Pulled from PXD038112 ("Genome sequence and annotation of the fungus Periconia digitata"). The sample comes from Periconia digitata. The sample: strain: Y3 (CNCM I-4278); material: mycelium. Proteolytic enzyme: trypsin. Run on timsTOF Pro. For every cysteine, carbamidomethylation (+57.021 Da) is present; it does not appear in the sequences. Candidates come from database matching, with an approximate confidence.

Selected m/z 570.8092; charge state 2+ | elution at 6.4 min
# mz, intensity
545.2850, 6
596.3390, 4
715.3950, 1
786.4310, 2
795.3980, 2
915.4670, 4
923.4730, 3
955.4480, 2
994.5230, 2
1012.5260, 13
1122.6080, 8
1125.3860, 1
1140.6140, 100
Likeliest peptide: KPEAAVPTEAK
Probability: 99%
Mods: none; Elemental formula: C50H85N13O17; Theoretical neutral mass: 1139.6186 Da; Precursor mass error: -13.0 ppm; Explained intensity: 92%; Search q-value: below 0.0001; From protein: Uncharacterized protein (PDIGIT_LOCUS5496, A0A9W4UCM8); Protein positions: 89-99; Protein's organism: Periconia digitata; Precursor neutral mass: 1139.604 Da
Marked peaks: y5+ (545.2850), y7+ (715.3950), y8+ (786.4310), y9+ (915.4670), y10+ (1012.5260), b6+ (596.3390), b9+ (923.4730), b10+ (994.5230), p+ (1140.6140)